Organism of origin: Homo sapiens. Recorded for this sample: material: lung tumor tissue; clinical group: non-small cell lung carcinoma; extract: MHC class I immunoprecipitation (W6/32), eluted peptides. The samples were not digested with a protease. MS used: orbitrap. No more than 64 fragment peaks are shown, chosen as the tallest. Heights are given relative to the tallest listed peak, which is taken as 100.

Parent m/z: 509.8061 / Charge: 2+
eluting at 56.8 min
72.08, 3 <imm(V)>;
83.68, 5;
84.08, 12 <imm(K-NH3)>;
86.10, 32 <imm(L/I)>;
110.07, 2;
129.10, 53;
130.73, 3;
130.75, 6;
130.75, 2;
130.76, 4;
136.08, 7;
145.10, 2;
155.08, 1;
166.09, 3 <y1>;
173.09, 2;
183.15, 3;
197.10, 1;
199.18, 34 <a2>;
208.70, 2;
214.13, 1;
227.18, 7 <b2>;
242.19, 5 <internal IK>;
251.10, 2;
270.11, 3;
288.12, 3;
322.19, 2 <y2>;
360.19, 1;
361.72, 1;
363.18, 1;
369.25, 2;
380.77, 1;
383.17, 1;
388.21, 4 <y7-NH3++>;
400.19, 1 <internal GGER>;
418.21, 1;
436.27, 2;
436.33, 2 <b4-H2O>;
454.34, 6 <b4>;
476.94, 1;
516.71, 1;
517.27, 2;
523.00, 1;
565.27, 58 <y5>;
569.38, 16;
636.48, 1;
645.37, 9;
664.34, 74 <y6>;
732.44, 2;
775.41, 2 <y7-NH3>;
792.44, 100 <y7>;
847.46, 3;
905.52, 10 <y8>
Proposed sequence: IIKVGGERF
Estimated confidence: 0.99
PTMs: none | Error: +0.5 ppm | Matched intensity: 70% | Cleavages seen: 6 of 8 | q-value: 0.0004 | Observed mass: 1017.598 Da